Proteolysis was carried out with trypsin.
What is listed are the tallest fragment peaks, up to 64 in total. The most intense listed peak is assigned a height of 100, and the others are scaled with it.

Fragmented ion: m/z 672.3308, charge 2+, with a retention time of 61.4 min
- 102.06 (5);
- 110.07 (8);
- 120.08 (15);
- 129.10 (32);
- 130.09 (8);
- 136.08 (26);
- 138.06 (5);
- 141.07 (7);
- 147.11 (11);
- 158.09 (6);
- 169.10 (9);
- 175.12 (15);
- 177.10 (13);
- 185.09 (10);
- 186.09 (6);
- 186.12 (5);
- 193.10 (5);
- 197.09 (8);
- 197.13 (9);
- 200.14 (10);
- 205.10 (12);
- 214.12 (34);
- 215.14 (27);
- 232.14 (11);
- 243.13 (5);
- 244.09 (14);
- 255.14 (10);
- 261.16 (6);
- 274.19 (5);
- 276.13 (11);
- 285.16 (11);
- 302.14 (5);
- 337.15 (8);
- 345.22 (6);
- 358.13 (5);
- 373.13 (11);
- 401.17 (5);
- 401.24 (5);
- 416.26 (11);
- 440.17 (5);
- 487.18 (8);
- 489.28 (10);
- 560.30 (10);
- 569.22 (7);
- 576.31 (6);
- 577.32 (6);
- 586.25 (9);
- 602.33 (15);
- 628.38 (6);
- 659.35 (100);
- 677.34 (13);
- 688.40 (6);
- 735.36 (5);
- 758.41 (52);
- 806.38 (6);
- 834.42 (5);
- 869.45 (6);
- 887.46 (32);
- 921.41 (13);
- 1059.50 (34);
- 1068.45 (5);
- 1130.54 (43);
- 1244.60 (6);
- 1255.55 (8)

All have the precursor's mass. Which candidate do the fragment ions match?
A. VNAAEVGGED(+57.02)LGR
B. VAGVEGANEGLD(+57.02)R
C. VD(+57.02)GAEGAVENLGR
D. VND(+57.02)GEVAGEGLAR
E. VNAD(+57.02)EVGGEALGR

The answer is E. Per candidate, the matched b and y ions number 8 for A, 2 for B, 6 for C, 6 for D and 13 for E.

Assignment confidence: probable
Peak assignments:
ion	m/z
imm E	102.06
y1-NH3	158.09
y1	175.12
int. NA	186.09
a2	186.12
b2-NH3	197.09
b2	214.12
y2	232.14
int. AD(+57.02)	244.09
b3	285.16
y3	345.22
int. NAD(+57.02)	358.13
int. AD(+57.02)E	373.13
y4	416.26
b4-NH3	440.17
int. NAD(+57.02)E	487.18
b5-NH3	569.22
b5	586.25
y6	602.33
y7	659.35
y8	758.41
y9-H2O	869.45
y9	887.46
y10	1059.50
y11	1130.54